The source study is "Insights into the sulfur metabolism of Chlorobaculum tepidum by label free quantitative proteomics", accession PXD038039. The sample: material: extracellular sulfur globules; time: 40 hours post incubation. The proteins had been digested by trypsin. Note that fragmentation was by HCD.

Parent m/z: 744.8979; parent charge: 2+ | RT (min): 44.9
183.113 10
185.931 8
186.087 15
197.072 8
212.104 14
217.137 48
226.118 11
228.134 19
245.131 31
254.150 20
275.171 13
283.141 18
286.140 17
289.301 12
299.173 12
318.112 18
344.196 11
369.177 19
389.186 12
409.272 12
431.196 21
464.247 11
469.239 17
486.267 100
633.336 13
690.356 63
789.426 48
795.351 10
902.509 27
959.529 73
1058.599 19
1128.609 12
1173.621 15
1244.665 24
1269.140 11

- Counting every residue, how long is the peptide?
  Its length is 15 residues.

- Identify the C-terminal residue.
  K, lysine.

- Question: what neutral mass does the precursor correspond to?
  Computed: 1487.781 Da. Method: (m/z − 1.00728) × 2.

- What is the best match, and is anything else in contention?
  1. LMADVGLVGFPNAGK (confidence 99%)

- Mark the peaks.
  275.17 -> y3 +AGK, 486.27 -> y5 +PN, 633.34 -> y6 +F, 690.36 -> y7 +G, 789.43 -> y8 +V, 902.51 -> y9 +L, 959.53 -> y10 +G, 1058.60 -> y11 +V, 1173.62 -> y12 +D, 1244.67 -> y13 +A, 245.13 -> b2 +LM, 431.20 -> b4 +AD, 469.24 -> y5-NH3, 217.14 -> a2, 186.09 -> int NA, 212.10 -> int PN, 283.14 -> int PNA, 286.14 -> int ADV, 318.11 -> int MAD

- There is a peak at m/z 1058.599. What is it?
  The ion y11 gives the peak at m/z 1058.599; it corresponds to the last 11 residues (VGLVGFPNAGK), charge 1+.

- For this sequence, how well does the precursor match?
  Computed m/z 744.8976, giving +0.4 ppm error.